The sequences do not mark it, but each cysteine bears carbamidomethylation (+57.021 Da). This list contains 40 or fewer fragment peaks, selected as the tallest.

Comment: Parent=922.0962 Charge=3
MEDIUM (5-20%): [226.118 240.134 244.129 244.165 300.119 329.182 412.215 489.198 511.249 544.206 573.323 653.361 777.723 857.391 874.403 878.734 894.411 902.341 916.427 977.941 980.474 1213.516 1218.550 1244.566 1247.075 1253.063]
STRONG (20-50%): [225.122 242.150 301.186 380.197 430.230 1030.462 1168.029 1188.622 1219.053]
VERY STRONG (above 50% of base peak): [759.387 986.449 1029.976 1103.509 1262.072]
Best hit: LQSTEFSPSGSETGSPGLQN[Deamidated]GEGQRGR
Confidence: 90%
PTMs: deamidation on N20 | Molecular formula: C112H178N36O46 | Precursor error: -1.0 ppm | Matched intensity: 77% | From protein: Dematin (DMTN, Q08495)
Interpreted peaks: 573.323 = y5, 759.387 = y7, 380.197 = y7^2+, 874.403 = y8, 894.411 = y18^2+, 986.449 = y20^2+, 1029.976 = y21^2+, 1103.509 = y22^2+, 1168.029 = y23^2+, 1218.550 = y24^2+, 1262.072 = y25^2+, 242.150 = b2, 329.182 = b3, 430.230 = b4, 857.391 = y8-17, 977.941 = y20-17^2+, 1253.063 = y25-18^2+, 225.122 = b2-17, 412.215 = b4-18, 301.186 = a3, 916.427 = prec-17^3+, 511.249 = int(PGLQN[Deamidated]), 1219.053 = y24^2+ iso1

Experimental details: Taxonomy: Homo sapiens. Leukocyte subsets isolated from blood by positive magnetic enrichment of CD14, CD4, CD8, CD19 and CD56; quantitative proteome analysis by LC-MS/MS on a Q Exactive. Recorded for this sample: clinical group: rheumatoid arthritis; material: CD14+ monocytes; method: LC-MS/MS Q Exactive. Digestion of the proteins employed trypsin. Fragmentation by HCD.